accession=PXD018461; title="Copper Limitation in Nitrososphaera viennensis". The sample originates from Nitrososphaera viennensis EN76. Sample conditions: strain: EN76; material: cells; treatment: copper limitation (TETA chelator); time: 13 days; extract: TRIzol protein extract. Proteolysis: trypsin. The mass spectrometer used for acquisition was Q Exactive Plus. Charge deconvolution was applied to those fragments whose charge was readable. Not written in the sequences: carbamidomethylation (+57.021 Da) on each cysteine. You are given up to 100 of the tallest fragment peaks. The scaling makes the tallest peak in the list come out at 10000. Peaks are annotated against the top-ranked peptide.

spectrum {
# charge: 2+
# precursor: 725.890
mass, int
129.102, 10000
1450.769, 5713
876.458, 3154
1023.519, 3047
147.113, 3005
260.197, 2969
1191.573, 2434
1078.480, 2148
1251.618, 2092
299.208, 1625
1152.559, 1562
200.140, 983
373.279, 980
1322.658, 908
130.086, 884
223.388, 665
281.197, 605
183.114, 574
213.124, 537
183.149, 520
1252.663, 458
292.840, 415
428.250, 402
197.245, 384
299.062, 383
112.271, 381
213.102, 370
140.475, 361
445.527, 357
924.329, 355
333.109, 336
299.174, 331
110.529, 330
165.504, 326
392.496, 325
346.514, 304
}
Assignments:
147.11,y1 +K
260.20,y2 +L
373.28,y3 +I
876.46,y9
1023.52,y10 +F
1152.56,y11 +E
1251.62,y12 +V
1322.66,y13 +A
200.14,b2 +KA
299.21,b3 +V
428.25,b4 +E
1078.48,b11
1191.57,b12 +I
129.10,y1-H2O
130.09,y1-NH3
183.11,b2-NH3
281.20,b3-H2O
1450.77,prec
Best hit: KAVEFGACSGAILK (prob. 99%)
PTMs: only the fixed ones
Molecular formula: C64H107N17O19S
Cleavages seen: 8 of 13
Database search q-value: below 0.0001
Protein: Enolase (eno, A0A060HIS3)
Species: Nitrososphaera viennensis
Observed mass: 1449.765 Da